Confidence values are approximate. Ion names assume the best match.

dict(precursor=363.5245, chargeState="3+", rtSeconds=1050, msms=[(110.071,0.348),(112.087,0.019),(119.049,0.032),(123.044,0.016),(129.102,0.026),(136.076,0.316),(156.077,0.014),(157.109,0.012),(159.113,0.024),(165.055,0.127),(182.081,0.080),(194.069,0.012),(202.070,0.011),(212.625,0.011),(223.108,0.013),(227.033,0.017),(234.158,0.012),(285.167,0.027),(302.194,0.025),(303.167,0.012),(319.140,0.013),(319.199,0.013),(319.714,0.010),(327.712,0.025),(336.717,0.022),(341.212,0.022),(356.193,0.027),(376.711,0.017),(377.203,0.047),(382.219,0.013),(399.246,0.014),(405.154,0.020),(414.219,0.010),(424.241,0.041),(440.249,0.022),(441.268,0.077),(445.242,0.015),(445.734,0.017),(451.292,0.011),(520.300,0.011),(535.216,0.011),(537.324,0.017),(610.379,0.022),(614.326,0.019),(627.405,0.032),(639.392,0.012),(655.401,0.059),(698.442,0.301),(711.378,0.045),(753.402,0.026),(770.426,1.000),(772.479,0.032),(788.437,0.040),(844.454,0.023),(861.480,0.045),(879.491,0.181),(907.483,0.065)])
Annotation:
110.071,immonium H
112.087,immonium R-NH3
136.076,immonium Y
182.081,y1
212.625,b3-NH3 2+
285.167,b2
319.140,y2
319.199,b5-H2O 2+
376.711,b6-H2O 2+
377.203,b6-NH3 2+
424.241,b3-NH3
441.268,b3
445.242,b7-H2O 2+
445.734,b7-NH3 2+
535.216,y4
537.324,b4-NH3
627.405,a5
655.401,b5
753.402,b6-NH3
770.426,b6
879.491,a7
907.483,b7
Sequences that fit:
1. RQRITDHY: confident, 99%
Theoretical neutral mass: 1087.5523 Da | Mass error: -0.6 ppm | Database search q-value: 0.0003 | Species: Homo sapiens | Stretches of unproven order: R1-Q2

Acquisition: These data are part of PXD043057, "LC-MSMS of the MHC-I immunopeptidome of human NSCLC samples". Organism of origin: Homo sapiens. Conditions of this sample: material: lung tumor tissue; clinical group: non-small cell lung carcinoma; extract: MHC class I immunoprecipitation (W6/32), eluted peptides. Take into account that no protease digestion was applied to these peptides. The spectra were recorded on orbitrap.